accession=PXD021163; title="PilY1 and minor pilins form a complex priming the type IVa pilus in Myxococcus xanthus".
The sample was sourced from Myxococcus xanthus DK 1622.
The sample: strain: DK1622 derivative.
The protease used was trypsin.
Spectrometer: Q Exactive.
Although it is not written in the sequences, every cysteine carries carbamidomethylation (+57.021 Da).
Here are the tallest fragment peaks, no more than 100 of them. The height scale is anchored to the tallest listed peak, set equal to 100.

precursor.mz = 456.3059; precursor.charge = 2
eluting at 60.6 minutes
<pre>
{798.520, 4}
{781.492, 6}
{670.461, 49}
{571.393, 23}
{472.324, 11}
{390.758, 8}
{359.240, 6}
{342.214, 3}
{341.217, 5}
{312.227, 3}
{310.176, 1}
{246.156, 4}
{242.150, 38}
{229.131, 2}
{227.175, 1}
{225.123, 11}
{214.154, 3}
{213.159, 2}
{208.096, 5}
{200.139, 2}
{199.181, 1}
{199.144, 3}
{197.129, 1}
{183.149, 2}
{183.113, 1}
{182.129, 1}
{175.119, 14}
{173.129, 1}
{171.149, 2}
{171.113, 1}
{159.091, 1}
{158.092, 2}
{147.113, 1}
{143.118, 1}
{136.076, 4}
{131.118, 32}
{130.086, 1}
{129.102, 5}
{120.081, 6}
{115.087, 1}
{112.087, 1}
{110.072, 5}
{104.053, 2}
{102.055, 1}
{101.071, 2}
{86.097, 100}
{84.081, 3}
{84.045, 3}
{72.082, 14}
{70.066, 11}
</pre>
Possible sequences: {"LQVVLLAR": "99%"}
Modified residues: none
Formula: C42H78N12O10
Monoisotopic mass: 910.5964 Da
Intensity explained: 76%
Bond coverage: 7 of 7
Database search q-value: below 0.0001
Interpreted peaks: y1 175.119, y2 246.156, y3 359.240, y4 472.324, y5 571.393, y6 670.461, y7 798.520, b2 242.150, b3 341.217, y1-NH3 158.092, y2-NH3 229.131, y3-NH3 342.214, y7-NH3 781.492, b2-NH3 225.123, a2 214.154, internal VV-CO 171.149, internal VV 199.144, internal LL-CO 199.181, internal VL 213.159, internal LL 227.175, internal VVL 312.227, imm(V) 72.082, imm(Q-NH3) 84.045, imm(L/I) 86.097, imm(Q) 101.071, imm(R-NH3) 112.087